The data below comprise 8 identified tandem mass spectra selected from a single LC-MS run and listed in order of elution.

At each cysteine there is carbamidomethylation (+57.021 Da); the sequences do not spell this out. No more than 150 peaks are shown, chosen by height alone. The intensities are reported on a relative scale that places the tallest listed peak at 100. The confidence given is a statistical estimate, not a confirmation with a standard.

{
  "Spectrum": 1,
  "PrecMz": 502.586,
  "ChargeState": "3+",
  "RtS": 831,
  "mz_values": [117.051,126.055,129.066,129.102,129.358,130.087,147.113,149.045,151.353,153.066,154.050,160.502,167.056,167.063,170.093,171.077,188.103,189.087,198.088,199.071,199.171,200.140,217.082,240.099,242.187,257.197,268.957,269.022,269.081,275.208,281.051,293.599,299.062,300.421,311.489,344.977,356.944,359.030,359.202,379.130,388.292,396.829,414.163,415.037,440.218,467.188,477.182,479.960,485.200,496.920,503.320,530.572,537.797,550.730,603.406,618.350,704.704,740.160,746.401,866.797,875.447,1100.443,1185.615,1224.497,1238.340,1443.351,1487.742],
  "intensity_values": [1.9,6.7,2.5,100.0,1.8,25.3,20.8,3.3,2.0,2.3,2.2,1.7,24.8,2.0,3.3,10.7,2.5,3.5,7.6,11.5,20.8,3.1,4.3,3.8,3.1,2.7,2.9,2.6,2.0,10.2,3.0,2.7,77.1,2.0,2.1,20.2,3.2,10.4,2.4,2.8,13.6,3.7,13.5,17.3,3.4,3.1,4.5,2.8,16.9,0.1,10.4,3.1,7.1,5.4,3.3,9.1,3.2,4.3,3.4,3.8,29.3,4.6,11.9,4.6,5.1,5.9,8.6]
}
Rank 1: QSSEAKEQDDLKK
Estimated confidence: 0.99
Calculated monoisotopic mass: 1504.7369 Da; Observed mass: 1504.736 Da
Assigned peaks: 147.113 y1 +K, 275.208 y2 +K, 388.292 y3 +L, 618.350 y5 +DD, 746.401 y6 +Q, 875.447 y7 +E, 537.797 y9(2+) +AK, 129.102 y1-18, 130.087 y1-17, 257.197 y2-18, 1185.615 y10-18, 198.088 b2-18, 199.071 b2-17, 414.163 b4-18, 485.200 b5-18, 1100.443 b10-18, 550.730 b10-18(2+), 188.103 a2

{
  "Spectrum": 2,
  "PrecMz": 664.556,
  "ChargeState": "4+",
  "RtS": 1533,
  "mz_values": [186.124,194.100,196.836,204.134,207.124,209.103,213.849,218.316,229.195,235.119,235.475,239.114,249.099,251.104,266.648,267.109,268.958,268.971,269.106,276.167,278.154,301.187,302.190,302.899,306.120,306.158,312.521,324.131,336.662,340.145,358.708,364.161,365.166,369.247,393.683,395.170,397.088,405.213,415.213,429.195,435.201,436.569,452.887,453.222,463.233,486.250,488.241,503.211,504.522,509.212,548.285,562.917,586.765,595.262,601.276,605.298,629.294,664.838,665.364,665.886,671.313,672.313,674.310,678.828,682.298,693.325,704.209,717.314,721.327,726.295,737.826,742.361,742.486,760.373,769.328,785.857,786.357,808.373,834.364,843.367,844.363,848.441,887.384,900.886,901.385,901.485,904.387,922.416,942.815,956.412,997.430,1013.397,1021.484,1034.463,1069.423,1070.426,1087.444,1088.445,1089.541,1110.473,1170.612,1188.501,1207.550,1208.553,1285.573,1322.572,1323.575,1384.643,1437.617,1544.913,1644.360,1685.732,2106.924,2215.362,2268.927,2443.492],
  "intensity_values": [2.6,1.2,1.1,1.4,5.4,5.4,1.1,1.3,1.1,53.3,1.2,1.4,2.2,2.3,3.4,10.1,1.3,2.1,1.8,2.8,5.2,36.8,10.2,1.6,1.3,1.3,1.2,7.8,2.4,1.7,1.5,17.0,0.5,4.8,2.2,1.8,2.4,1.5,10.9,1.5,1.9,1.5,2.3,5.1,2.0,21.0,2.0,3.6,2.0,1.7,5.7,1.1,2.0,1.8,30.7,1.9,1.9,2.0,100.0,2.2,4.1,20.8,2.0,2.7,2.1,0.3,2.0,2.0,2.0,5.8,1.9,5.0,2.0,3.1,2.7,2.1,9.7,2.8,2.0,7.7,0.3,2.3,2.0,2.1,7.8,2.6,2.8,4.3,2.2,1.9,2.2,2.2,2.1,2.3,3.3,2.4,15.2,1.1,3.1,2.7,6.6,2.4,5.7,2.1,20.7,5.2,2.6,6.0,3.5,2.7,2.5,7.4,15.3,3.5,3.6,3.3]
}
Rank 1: LAPHEPVSSYHHNVGEDNADAHMK
Estimated confidence: 0.90
Calculated monoisotopic mass: 2654.1932 Da; Observed mass: 2654.195 Da
Assigned peaks: 278.154 y2 +MK, 415.213 y3 +H, 486.250 y4 +A, 601.276 y5 +D, 672.313 y6 +A, 336.662 y6(2+), 786.357 y7 +N, 393.683 y7(2+), 901.385 y8 +D, 1087.444 y10 +GE, 1437.617 y13 +HNV, 956.412 y17(2+), 548.285 b5, 235.119 y4-17(2+), 769.328 y7-17, 1013.397 y9-17, 904.387 y16-17(2+), 997.430 y18-17(2+), 1110.473 y20-17(2+), 306.158 internal APH, 324.131 internal DAH, 340.145 internal AHM, 364.161 internal PHE, 395.170 internal ADAH, 435.201 internal APHE, 463.233 internal HEPV, 488.241 internal HHNV, 671.313 internal PVSSYH, 365.166 internal PHE iso1, 1088.445 y10 iso1

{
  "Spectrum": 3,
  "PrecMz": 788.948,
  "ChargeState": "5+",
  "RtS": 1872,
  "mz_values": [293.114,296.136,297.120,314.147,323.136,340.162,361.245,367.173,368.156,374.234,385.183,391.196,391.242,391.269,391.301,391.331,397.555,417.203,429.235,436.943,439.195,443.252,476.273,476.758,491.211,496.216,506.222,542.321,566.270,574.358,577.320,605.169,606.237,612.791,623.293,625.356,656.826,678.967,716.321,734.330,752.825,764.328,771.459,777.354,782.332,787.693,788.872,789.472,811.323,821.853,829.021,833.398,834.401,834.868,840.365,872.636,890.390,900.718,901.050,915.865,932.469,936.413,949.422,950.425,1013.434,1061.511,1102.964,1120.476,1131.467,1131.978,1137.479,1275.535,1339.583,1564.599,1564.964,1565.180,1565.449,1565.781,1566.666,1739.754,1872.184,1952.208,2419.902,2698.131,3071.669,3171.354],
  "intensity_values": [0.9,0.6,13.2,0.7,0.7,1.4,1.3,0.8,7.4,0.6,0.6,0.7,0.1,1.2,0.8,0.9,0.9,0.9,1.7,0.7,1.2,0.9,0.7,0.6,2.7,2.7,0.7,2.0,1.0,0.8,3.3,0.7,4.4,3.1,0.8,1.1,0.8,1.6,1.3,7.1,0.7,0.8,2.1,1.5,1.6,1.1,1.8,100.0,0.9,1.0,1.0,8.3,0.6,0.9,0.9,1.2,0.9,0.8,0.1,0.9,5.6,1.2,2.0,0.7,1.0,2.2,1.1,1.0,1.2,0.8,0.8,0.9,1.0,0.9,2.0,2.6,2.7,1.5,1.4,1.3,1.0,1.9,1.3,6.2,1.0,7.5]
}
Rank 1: QQGAAGAGQTQDGGHTDAGPTHGTADDVDYEVVKDNDDK
Estimated confidence: 0.90
Calculated monoisotopic mass: 3939.7016 Da; Observed mass: 3939.704 Da
Assigned peaks: 491.211 y4, 606.237 y5 +D, 734.330 y6 +K, 833.398 y7 +V, 417.203 y7(2+), 932.469 y8 +V, 1061.511 y9 +E, 612.791 y10(2+) +Y, 1339.583 y11 +D, 777.354 y13(2+) +DV, 834.868 y14(2+) +D, 1739.754 y15 +A, 949.422 y17(2+) +GT, 678.967 y18(3+) +H, 314.147 b3 +QQG, 385.183 b4 +A, 716.321 y6-18, 296.136 b3-18, 297.120 b3-17, 367.173 b4-18, 368.156 b4-17, 439.195 b5-17, 496.216 b6-17, 566.270 b7-18, 623.293 b8-18, 782.332 b17-17(2+), 1013.434 b22-18(2+), 293.114 internal YE, 834.401 y7 iso1

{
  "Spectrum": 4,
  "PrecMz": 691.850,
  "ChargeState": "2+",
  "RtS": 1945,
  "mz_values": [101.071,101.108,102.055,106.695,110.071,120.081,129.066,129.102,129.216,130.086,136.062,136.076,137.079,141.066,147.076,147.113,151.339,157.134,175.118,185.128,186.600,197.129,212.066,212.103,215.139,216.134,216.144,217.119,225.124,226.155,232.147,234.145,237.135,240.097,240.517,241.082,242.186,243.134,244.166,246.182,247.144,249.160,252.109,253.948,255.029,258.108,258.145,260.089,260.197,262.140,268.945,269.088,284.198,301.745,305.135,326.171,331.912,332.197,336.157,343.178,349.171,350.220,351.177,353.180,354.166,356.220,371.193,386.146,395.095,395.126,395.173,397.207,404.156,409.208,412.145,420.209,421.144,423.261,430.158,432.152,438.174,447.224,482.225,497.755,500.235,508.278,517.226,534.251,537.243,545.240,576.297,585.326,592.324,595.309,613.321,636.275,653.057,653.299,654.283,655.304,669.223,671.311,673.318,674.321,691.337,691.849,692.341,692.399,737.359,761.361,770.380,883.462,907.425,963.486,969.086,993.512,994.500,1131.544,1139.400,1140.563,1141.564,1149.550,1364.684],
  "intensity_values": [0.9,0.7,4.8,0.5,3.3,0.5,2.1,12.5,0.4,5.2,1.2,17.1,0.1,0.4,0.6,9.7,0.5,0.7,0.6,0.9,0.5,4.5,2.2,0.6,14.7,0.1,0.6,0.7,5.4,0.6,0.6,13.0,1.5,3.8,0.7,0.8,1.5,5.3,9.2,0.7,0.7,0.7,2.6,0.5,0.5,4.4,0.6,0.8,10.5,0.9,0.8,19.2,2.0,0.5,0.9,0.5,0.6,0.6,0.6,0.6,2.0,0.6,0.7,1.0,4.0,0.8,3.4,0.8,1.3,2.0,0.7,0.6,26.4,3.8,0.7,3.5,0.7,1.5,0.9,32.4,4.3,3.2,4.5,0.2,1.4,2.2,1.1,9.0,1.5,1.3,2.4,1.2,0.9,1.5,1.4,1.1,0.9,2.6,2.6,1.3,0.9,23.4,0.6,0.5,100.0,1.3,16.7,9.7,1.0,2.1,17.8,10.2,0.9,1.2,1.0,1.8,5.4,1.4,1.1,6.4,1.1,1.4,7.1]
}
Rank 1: ELEQLVHNADSK
Estimated confidence: 0.99
Calculated monoisotopic mass: 1381.6838 Da; Observed mass: 1381.685 Da
Assigned peaks: 147.113 y1 +K, 234.145 y2 +S, 349.171 y3 +D, 420.209 y4 +A, 534.251 y5 +N, 671.311 y6 +H, 336.157 y6(2+), 770.380 y7 +V, 883.462 y8 +L, 1140.563 y10 +EQ, 243.134 b2 +EL, 500.235 b4 +EQ, 613.321 b5 +L, 963.486 b8 +VHN, 1149.550 b10 +AD, 129.102 y1-18, 130.086 y1-17, 216.134 y2-18, 217.119 y2-17, 517.226 y5-17, 653.299 y6-18, 654.283 y6-17, 993.512 y9-18, 994.500 y9-17, 497.755 y9-17(2+), 225.124 b2-18, 354.166 b3-18, 482.225 b4-18, 595.309 b5-18, 1131.544 b10-18, 102.055 a1, 215.139 a2, 585.326 a5, 691.849 precursor(2+), 237.135 internal VH, 240.097 internal EQ-18, 252.109 internal HN, 258.108 internal EQ, 350.220 internal LVH, 351.177 internal VHN, 353.180 internal LEQ-18, 371.193 internal LEQ, 438.174 internal HNAD, 101.071 immonium Q, 101.108 immonium K, 110.071 immonium H, 216.144 a2 iso1, 1141.564 y10 iso1

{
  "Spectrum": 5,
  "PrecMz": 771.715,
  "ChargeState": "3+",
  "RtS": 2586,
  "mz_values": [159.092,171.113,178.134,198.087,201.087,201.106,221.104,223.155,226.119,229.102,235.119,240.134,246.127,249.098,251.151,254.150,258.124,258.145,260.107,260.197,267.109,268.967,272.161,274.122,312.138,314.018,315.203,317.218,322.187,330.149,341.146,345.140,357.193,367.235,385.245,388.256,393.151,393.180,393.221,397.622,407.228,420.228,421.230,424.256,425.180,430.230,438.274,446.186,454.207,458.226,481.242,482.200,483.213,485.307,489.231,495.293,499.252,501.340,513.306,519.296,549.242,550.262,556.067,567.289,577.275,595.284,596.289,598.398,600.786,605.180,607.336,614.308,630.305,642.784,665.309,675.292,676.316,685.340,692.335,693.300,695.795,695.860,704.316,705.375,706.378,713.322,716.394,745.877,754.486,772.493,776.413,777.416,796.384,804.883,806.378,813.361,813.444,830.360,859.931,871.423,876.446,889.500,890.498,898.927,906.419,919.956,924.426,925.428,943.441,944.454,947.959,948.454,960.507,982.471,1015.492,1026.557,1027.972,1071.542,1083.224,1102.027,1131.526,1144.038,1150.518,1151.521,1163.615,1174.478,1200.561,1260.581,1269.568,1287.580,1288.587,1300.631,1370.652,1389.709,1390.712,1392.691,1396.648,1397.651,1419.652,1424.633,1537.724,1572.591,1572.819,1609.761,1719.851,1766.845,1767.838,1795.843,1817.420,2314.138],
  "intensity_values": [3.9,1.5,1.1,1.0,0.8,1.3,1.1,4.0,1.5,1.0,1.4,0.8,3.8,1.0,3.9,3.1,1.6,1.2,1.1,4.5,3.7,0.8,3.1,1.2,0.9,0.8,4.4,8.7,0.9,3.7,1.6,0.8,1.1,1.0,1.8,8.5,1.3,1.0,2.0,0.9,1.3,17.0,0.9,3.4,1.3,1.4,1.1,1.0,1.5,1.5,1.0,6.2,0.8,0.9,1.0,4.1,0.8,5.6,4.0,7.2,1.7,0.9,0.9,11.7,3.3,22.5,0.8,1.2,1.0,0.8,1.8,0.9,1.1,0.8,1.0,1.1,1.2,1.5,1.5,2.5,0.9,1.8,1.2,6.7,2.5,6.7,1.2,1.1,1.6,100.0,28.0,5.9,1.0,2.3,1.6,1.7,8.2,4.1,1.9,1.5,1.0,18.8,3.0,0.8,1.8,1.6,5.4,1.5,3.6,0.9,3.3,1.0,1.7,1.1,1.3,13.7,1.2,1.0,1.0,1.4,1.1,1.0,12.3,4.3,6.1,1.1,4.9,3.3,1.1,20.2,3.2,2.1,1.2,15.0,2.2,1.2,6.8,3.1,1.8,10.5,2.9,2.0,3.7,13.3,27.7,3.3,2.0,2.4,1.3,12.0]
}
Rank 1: IGSAEHPMTPEHHIAWVCLK
Estimated confidence: 0.99
Calculated monoisotopic mass: 2312.1194 Da; Observed mass: 2312.123 Da
Assigned peaks: 260.197 y2 +LK, 420.228 y3 +C, 519.296 y4 +V, 705.375 y5 +W, 776.413 y6 +A, 889.500 y7 +I, 1026.557 y8 +H, 1163.615 y9 +H, 1389.709 y11 +PE, 745.877 y12(2+) +T, 859.931 y14(2+) +PM, 171.113 b2 +IG, 258.145 b3 +S, 458.226 b5 +AE, 595.284 b6 +H, 692.335 b7 +P, 924.426 b9 +MT, 1150.518 b11 +PE, 1287.580 b12 +H, 1424.633 b13 +H, 1537.724 b14 +I, 804.883 b15(2+) +A, 240.134 b3-18, 577.275 b6-18, 906.419 b9-18, 1269.568 b12-18, 430.230 a5, 567.289 a6, 1396.648 a13, 201.087 internal AE, 201.106 internal PM-28, 223.155 internal HI-28, 229.102 internal PM, 235.119 internal HP, 246.127 internal CL-28, 249.098 internal EH-18, 251.151 internal HI, 258.124 internal AW, 260.107 internal VC, 267.109 internal EH, 274.122 internal CL, 312.138 internal PMT-18, 322.187 internal HIA, 330.149 internal PMT, 345.140 internal GSAE, 357.193 internal AWV, 425.180 internal SAEH, 446.186 internal WVC, 614.308 internal PEHHI, 685.340 internal PEHHIA, 693.300 internal PMTPEH, 159.092 immonium W, 421.230 y3 iso1, 596.289 b6 iso1, 706.378 y5 iso1, 777.416 y6 iso1, 890.498 y7 iso1, 925.428 b9 iso1, 1151.521 b11 iso1, 1288.587 b12 iso1, 1390.712 y11 iso1, 1397.651 a13 iso1

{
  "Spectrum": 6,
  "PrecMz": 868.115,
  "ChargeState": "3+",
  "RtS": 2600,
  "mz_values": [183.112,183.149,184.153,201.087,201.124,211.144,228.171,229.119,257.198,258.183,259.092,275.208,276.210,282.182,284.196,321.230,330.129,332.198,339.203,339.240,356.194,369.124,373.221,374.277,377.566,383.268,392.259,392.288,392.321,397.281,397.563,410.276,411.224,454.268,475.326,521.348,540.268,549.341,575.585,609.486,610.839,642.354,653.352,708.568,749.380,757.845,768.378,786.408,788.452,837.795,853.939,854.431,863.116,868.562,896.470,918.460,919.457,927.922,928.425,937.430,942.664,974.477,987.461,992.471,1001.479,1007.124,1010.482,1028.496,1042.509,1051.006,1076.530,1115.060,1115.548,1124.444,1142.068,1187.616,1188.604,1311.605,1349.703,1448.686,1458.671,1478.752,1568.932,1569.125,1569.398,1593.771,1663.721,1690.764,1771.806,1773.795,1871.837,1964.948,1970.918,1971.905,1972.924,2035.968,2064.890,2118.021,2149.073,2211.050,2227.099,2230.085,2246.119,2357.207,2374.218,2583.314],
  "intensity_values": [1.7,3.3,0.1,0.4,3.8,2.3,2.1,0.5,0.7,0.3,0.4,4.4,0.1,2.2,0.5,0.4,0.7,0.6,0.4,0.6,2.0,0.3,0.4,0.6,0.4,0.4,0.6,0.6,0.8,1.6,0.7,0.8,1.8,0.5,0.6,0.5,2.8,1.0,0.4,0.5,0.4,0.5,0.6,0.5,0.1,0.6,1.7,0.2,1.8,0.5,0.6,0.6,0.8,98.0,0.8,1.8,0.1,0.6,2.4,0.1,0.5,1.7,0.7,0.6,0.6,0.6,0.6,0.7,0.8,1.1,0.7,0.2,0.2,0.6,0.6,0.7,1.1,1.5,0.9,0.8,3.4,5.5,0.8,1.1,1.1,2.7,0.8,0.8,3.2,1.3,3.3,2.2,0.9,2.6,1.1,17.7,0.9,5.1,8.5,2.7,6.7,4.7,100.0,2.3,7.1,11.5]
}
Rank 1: EVKPLAEEIDEEERFPSETVKK
Estimated confidence: 0.90
Calculated monoisotopic mass: 2601.3174 Da; Observed mass: 2601.323 Da
Assigned peaks: 275.208 y2 +KK, 374.277 y3 +V, 475.326 y4 +T, 788.452 y7 +PSE, 610.839 y10(2+) +ERF, 1349.703 y11 +E, 1478.752 y12 +E, 1593.771 y13 +D, 853.939 y14(2+) +I, 918.460 y15(2+) +E, 1964.948 y16 +E, 2035.968 y17 +A, 2149.073 y18 +L, 2246.119 y19 +P, 749.380 y19(3+), 2374.218 y20 +K, 1187.616 y20(2+), 229.119 b2 +EV, 454.268 b4 +KP, 896.470 b8, 257.198 y2-18, 258.183 y2-17, 1115.060 y19-17(2+), 2357.207 y20-17, 339.203 b3-18, 549.341 b5-18, 2211.050 b19-18, 201.124 a2, 183.149 internal PL-28, 201.087 internal AE, 211.144 internal PL, 228.171 internal VK, 259.092 internal EE, 282.182 internal PLA, 330.129 internal AEE, 339.240 internal KPL, 410.276 internal KPLA, 411.224 internal PLAE, 540.268 internal PLAEE, 653.352 internal PLAEEI, 184.153 internal PL-28 iso1, 276.210 y2 iso1

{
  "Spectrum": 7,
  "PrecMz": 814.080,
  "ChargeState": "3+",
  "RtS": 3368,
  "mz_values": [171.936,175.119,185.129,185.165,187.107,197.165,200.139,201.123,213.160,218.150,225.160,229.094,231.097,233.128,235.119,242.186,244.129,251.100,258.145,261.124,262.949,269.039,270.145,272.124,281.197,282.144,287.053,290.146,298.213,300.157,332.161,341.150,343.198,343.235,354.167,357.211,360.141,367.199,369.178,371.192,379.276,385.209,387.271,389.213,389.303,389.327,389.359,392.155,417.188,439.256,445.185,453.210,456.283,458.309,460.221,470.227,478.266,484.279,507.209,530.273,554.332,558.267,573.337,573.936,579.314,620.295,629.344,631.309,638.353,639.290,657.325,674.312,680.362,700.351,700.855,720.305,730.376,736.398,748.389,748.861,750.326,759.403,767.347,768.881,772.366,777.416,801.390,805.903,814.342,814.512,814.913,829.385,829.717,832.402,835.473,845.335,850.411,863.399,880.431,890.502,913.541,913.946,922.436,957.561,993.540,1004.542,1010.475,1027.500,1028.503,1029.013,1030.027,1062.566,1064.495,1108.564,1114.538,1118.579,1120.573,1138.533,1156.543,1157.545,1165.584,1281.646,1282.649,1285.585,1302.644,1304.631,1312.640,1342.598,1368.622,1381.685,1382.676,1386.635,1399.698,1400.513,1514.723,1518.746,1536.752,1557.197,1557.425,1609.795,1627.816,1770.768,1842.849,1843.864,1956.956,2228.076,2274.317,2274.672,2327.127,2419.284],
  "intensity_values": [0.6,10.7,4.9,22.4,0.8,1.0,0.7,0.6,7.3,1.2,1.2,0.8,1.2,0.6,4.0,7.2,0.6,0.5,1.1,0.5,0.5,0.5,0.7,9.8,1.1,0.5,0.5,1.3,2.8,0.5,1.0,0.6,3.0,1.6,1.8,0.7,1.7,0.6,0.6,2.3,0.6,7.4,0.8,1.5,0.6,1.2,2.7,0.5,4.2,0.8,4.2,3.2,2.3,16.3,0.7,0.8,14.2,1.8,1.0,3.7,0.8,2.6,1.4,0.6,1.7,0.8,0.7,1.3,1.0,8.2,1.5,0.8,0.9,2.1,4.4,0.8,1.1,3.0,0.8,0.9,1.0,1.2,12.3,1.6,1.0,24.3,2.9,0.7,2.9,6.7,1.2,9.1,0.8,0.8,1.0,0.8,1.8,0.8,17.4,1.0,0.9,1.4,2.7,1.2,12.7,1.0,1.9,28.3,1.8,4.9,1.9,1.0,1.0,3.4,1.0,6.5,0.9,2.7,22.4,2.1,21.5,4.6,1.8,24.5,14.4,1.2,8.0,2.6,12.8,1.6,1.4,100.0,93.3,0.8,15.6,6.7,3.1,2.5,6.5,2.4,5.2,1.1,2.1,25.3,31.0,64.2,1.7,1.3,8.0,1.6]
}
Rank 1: IVGDVLGSYHPHGDASVYDALVR
Estimated confidence: 0.99
Calculated monoisotopic mass: 2439.2183 Da; Observed mass: 2439.218 Da
Assigned peaks: 175.119 y1 +R, 387.271 y3 +LV, 458.309 y4 +A, 573.337 y5 +D, 736.398 y6 +Y, 835.473 y7 +V, 993.540 y9 +AS, 1108.564 y10 +D, 1165.584 y11 +G, 1302.644 y12 +H, 1399.698 y13 +P, 700.351 y13(2+), 1536.752 y14 +H, 768.881 y14(2+), 850.411 y15(2+) +Y, 1843.864 y17 +GS, 922.436 y17(2+), 1956.956 y18 +L, 2228.076 y21 +GDV, 1114.538 y21(2+), 2327.127 y22 +V, 213.160 b2 +IV, 385.209 b4 +GD, 484.279 b5 +V, 1518.746 b15, 1381.685 y13-18, 367.199 b4-18, 1120.573 b11-18, 185.165 a2, 242.186 a3, 357.211 a4, 456.283 a5, 187.107 internal SV, 235.119 internal HP, 251.100 internal SY, 258.145 internal LGS, 272.124 internal VGD, 300.157 internal DAL, 371.192 internal VGDV, 445.185 internal GSYH
Further peaks fit a co-eluting peptide: AIIANATGCSSIYGGNLPTTPYAK, charge 3, m/z 814.08; its peaks: 185.129 b2, 218.150 y2, 298.213 b3, 478.266 y4, 554.332 b6, 579.314 y5, 680.362 y6, 777.416 y7, 890.502 y8, 1004.542 y9, 1118.579 y11, 1281.646 y12

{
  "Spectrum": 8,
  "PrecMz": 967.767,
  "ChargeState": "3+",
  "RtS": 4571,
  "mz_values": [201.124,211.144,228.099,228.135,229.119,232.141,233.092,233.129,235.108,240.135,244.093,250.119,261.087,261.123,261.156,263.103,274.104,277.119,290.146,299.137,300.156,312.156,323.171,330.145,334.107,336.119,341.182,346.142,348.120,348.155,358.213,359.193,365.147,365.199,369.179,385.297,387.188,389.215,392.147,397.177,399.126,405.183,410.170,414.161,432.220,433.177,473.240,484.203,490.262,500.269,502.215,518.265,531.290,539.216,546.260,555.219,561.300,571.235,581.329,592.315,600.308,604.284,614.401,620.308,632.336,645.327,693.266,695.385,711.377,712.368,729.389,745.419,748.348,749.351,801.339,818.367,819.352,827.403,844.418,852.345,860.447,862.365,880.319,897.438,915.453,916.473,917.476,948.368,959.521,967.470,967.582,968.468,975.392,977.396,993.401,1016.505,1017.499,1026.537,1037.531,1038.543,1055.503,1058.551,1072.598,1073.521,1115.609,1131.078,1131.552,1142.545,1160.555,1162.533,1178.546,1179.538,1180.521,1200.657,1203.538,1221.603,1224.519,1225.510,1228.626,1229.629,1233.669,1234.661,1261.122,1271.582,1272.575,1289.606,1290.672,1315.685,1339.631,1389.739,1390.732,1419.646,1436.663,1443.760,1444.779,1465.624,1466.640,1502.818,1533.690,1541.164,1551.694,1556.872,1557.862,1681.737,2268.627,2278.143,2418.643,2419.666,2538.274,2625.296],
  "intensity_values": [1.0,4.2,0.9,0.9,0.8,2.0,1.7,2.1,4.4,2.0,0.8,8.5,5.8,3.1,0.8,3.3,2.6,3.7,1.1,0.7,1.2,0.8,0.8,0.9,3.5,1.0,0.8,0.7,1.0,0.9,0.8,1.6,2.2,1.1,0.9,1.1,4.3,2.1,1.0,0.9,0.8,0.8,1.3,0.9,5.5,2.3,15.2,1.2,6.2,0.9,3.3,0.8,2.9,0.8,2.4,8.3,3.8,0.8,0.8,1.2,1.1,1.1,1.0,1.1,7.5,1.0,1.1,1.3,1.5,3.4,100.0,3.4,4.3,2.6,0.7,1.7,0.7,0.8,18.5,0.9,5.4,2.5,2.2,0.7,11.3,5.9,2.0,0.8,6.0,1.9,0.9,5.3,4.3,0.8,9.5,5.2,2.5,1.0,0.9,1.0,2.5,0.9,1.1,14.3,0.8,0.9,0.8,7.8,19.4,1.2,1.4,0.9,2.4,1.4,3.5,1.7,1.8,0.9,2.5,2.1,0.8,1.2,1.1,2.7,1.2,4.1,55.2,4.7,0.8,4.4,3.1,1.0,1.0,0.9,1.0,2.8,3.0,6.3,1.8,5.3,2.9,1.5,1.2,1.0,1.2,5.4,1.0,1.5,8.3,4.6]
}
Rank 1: LSGELDSCMPLFDFESGTADPAATVDR
Estimated confidence: 0.95
Calculated monoisotopic mass: 2900.2844 Da; Observed mass: 2900.279 Da
Assigned peaks: 290.146 y2 +DR, 389.215 y3 +V, 490.262 y4 +T, 561.300 y5 +A, 632.336 y6 +A, 729.389 y7 +P, 365.199 y7(2+), 844.418 y8 +D, 915.453 y9 +A, 1016.505 y10 +T, 1073.521 y11 +G, 1160.555 y12 +S, 1289.606 y13 +E, 1436.663 y14 +F, 1551.694 y15 +D, 201.124 b2 +LS, 387.188 b4 +GE, 500.269 b5 +L, 862.365 b8 +DSC, 993.401 b9 +M, 1203.538 b11 +PL, 1465.624 b13 +FD, 473.240 y4-17, 711.377 y7-18, 712.368 y7-17, 897.438 y9-18, 1055.503 y11-18, 1142.545 y12-18, 1271.582 y13-18, 1419.646 y14-17, 1533.690 y15-18, 1681.737 y16-17, 240.135 b3-18, 369.179 b4-18, 975.392 b9-18, 359.193 a4, 211.144 internal PL, 229.119 internal LD, 235.108 internal FD-28, 263.103 internal FD, 274.104 internal SGE, 277.119 internal FE, 300.156 internal GEL, 341.182 internal PAAT, 358.213 internal PLF, 392.147 internal DFE, 410.170 internal FDF, 502.215 internal CMPL, 539.216 internal FDFE, 620.308 internal PLFDF, 749.351 internal PLFDFE, 1272.575 y13-18 iso1, 1466.640 b13 iso1
Further peaks fit a co-eluting peptide: NYSPYYNTIDDLKDQIVDLTVGNNK, charge 3, m/z 968.14; its peaks: 261.156 y2, 365.147 b3, 432.220 y4, 531.290 y5, 745.419 y7, 860.447 y8, 959.521 y9, 1072.598 y10, 1200.657 y11, 1315.685 y12, 1556.872 y14, 2538.274 y22, 2625.296 y23

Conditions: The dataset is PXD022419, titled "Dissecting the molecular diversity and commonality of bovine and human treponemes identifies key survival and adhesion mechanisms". Sample conditions: organism: Treponema phagedenis; material: cell pellet. Digested with trypsin. Instrument for these spectra: Q Exactive.